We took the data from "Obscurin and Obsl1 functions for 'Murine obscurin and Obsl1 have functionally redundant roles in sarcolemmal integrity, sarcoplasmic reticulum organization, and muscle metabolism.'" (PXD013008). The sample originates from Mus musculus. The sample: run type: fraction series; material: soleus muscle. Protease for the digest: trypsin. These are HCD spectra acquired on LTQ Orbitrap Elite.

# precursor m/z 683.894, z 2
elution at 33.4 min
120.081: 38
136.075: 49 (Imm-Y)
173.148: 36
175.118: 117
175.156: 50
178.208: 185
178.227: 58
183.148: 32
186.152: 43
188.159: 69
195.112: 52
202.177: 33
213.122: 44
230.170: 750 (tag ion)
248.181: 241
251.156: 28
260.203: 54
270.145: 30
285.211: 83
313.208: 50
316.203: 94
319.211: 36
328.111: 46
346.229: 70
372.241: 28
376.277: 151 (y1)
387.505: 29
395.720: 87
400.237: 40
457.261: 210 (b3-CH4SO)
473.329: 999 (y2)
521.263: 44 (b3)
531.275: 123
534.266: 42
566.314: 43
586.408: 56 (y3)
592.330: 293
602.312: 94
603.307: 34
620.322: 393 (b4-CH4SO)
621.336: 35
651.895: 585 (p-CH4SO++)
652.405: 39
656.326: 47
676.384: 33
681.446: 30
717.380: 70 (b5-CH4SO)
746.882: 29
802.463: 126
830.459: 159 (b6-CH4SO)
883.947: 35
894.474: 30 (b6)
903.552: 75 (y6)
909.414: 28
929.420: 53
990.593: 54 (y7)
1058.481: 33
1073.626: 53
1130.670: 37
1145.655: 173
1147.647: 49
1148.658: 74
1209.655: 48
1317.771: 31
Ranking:
1) (+229.16)-M(+15.99)SGYPLPK(+229.16) - secure, 99%
Modified residues: a TMT 6/10/11-plex tag on the N-terminus, oxidation on M1 and a TMT 6/10/11-plex tag on K8
Explained intensity: 53%
Backbone bonds with an ion: 6 of 7
Residues the ladder does not order: Y4-P5